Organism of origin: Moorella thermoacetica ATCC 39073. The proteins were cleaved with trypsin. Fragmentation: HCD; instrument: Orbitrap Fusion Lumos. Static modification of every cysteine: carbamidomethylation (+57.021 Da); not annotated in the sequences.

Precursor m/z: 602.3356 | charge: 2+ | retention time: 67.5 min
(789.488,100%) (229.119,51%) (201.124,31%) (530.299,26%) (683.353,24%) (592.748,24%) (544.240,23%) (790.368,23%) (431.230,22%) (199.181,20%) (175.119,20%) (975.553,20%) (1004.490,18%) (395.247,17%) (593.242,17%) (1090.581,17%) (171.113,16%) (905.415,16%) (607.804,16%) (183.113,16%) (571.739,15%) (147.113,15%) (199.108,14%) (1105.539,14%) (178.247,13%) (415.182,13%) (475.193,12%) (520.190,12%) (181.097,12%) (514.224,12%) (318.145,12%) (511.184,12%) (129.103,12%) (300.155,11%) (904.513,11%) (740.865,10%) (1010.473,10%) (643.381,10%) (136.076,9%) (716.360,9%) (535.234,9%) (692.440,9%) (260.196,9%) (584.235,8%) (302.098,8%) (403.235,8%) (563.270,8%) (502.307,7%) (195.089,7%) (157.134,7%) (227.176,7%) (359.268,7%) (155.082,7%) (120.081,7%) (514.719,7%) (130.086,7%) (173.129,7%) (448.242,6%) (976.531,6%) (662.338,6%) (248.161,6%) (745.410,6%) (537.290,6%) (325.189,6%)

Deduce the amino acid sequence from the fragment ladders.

Precursor m/z 602.3356 at 2+ works out to 1202.657 Da neutral mass.

y ladder from the C-terminus, baseline water + proton = 19.018:
y1 147.113: +128.095 = K
y2 260.196: +113.083 = L/I
y3 359.268: +99.072 = V
y? 692.440: +333.172 = a gap, left open
y? 789.488: +97.048 = P
y? 904.513: +115.025 = D
y? 975.553: +71.040 = A
y? 1090.581: +115.028 = D
From the final y ion to the whole peptide (MH+): 113.08 = L/I

b ladder, starting at 1.007 for a proton, read from the N-terminus:
b2 229.119: +228.112 = a gap that fits D + L/I, or E + V, or M + P (order open)
b3 300.155: +71.036 = A
b4 415.182: +115.027 = D

Combined: LDADP{333.172}VLK. These steps give only the mass of each gap. L = Leu or Ile.

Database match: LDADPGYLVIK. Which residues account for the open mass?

- GYL: calculated 333.169, observed 333.172
Peptide mass: 1202.655 Da (calculated).

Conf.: 0.99
Peak labels: 147.113 y1; 260.196 y2; 359.268 y3; 692.440 y6; 789.488 y7; 395.247 y7 2+; 904.513 y8; 975.553 y9; 1090.581 y10; 229.119 b2; 300.155 b3; 415.182 b4; 129.103 y1-H2O; 130.086 y1-NH3; 201.124 a2; 302.098 int. DAD; 318.145 int. PGY; 431.230 int. PGYL; 530.299 int. PGYLV; 643.381 int. PGYLVI; 136.076 Imm-Y